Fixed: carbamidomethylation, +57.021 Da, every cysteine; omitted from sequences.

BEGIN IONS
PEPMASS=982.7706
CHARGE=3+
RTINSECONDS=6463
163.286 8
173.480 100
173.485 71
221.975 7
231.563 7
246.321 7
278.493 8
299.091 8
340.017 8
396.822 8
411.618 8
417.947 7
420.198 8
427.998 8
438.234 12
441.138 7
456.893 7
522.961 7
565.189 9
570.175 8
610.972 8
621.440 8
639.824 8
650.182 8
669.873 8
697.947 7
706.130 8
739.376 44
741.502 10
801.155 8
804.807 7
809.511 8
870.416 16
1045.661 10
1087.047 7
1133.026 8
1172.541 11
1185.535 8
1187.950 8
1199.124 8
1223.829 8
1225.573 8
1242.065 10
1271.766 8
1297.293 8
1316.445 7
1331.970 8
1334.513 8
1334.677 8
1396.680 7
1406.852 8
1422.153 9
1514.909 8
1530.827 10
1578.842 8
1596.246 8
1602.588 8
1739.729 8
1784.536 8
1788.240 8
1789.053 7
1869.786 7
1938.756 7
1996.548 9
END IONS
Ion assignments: 438.23 -> y_3; 739.38 -> y_6; 870.42 -> y_7
Possible sequences:
1. GIVDGCNDSDCILLGGETAEMPGFYQK 0.60
2. something unlisted 0.40

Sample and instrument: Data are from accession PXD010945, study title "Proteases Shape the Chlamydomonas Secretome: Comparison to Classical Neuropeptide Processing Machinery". Taxon: Chlamydomonas reinhardtii. Experimental condition: material: soluble secretome of mating gametes; extract: SDS-PAGE gel slice, tryptic digest. Digestion protease: trypsin. Acquired on Orbitrap Fusion with HCD.